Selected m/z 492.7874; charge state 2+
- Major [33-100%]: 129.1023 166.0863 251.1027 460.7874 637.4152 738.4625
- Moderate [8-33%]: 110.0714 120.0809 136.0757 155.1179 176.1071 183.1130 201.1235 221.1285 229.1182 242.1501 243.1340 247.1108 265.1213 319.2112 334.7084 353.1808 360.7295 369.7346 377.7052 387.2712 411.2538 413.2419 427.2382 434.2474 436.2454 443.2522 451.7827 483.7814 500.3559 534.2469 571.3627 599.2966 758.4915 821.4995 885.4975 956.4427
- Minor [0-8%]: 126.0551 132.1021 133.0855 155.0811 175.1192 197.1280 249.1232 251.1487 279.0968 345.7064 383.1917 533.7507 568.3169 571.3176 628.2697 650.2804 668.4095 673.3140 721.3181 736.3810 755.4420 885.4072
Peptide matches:
- VM[+15.9949]THLRVI 0.99
Chemical formula: C43H77N13O11S | Bond coverage: 7 of 7 | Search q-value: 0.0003 | Organism: Homo sapiens | Neutral mass: 983.560 Da | Order taken from the database: none
Marked peaks: 110.0714 is imm H, 132.1021 is y1, 183.1130 is b2-64, 247.1108 is b2, 319.2112 is y5(2+), 360.7295 is y6-18(2+), 369.7346 is y6(2+), 377.7052 is b6(2+), 387.2712 is y3, 411.2538 is y7-64(2+), 427.2382 is b7(2+), 434.2474 is y7-18(2+), 443.2522 is y7(2+), 460.7874 is precursor-64(2+), 483.7814 is precursor-18(2+), 500.3559 is y4, 637.4152 is y5, 738.4625 is y6, 821.4995 is y7-64, 885.4975 is y7

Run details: Organism: Homo sapiens. Sample details: extract: HLA-I bound peptides (immunoprecipitation). No digest: the peptides were measured without adding a protease. The fragmentation method was HCD, and the measurements were made on Orbitrap Fusion Lumos.